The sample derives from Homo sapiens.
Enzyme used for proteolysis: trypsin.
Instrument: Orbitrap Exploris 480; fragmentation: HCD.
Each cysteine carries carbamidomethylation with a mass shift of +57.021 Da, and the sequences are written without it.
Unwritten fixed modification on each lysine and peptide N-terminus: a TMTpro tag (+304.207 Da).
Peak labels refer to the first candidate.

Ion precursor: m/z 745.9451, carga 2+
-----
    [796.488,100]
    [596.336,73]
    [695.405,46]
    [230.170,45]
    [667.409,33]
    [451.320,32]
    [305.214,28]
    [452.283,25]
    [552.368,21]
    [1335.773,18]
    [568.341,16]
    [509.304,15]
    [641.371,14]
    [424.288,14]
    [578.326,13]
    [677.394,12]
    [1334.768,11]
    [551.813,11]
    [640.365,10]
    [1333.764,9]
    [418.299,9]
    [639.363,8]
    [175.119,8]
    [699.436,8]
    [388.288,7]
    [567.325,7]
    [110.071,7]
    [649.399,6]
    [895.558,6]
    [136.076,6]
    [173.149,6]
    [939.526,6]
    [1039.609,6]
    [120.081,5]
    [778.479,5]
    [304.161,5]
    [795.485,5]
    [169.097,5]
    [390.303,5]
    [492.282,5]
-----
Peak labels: 796.488 y4; 596.336 b3; 695.405 b4; 667.409 a4; 451.320 y1; 305.214 tag ion; 452.283 b1; 552.368 y2; 568.341 a3; 509.304 b2; 424.288 a1; 578.326 b3-H2O; 677.394 b4-H2O; 699.436 y3; 895.558 y5; 939.526 b6; 1039.609 y7; 120.081 immonium F; 778.479 y4-H2O
Sequence: FGSVPFTK (99%)
Mods: only the fixed ones
Molecular formula: C59[13C]14H113N11[15N]4O17
Mass error: -2.2 ppm
Matched intensity: 69%
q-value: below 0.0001
From protein: Exocyst complex component 7 (EXOC7, Q9UPT5)
Protein positions: 703-710
Species: Homo sapiens
Order not fixed by the main ion series: none